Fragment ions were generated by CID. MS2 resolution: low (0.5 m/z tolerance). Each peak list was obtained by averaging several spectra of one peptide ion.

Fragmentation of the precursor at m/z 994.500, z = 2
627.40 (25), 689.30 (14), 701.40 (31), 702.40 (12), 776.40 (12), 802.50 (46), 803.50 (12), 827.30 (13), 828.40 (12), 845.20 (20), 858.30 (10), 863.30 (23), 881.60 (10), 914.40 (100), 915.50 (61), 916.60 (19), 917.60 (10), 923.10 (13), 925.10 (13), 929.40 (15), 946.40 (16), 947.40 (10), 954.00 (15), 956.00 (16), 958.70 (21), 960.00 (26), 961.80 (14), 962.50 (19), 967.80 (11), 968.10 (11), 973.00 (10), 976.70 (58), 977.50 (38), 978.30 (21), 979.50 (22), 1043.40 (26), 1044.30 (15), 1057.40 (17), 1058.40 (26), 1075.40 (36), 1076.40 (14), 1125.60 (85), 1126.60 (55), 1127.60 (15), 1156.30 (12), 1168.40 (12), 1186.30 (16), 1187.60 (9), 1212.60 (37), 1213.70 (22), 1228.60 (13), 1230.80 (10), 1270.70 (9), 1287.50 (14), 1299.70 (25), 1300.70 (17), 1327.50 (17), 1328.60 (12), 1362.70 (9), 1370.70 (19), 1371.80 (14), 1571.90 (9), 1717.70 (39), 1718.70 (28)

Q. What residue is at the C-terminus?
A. Arginine, symbol R.

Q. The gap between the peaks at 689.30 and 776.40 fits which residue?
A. A gap of 87.10 fits serine (S), residue mass 87.03.

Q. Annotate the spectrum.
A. y(10) (1125.60); y(8) (915.50); y(10)+i (1126.60); y(7) (802.50); y(11) (1212.60); y(6) (701.40); y(12) (1299.70); b(9) (863.30); y(11)+i (1213.70); b(9)-H2O (845.20); y(13) (1370.70); y(8)+i (916.60); y(12)+i (1300.70); b(14)-NH3 (1327.50); y(13)+i (1371.80); b(7) (689.30); b(13) (1287.50); b(14)-NH3+i (1328.60); y(7)+i (803.50); y(6)+i (702.40); b(8) (776.40)

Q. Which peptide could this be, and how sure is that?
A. DASSQEASSPLLTGQVLER (very high)

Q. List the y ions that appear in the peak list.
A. y6, y7, y8, y10, y11, y12 and y13.